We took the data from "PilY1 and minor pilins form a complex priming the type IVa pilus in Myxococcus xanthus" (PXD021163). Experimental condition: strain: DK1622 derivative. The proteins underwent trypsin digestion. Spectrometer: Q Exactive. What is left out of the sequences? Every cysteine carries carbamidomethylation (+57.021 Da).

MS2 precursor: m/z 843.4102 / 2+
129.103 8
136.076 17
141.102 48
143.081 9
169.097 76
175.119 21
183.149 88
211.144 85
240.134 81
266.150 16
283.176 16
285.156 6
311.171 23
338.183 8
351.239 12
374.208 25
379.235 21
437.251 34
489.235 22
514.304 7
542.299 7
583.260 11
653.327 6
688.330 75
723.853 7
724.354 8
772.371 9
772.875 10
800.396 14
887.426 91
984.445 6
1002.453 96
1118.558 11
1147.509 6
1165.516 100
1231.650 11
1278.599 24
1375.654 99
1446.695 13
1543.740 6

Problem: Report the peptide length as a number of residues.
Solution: 15 residues in total.

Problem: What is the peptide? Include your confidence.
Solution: AAPAPLYN(+0.98)SFTDVYR
Match confidence: high, 99%

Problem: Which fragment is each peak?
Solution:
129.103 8 unknown
136.076 17 Y immonium
141.102 48 internal AP-CO
143.081 9 b2
169.097 76 internal AP
175.119 21 y1
183.149 88 internal PL-CO
211.144 85 internal PL
240.134 81 b3
266.150 16 internal PAP
283.176 16 a4
285.156 6 unknown
311.171 23 b4
338.183 8 y2
351.239 12 unknown
374.208 25 internal PLY
379.235 21 internal PAPL
437.251 34 y3
489.235 22 internal PLYN(+0.98)
514.304 7 unknown
542.299 7 internal PAPLY
583.260 11 y9^2
653.327 6 y5
688.330 75 y11^2
723.853 7 y12^2
724.354 8 y12^2 M+1
772.371 9 y13^2
772.875 10 y13^2 M+1
800.396 14 y6
887.426 91 y7
984.445 6 y8-H2O
1002.453 96 y8
1118.558 11 unknown
1147.509 6 y9-H2O
1165.516 100 y9
1231.650 11 unknown
1278.599 24 y10
1375.654 99 y11
1446.695 13 y12
1543.740 6 y13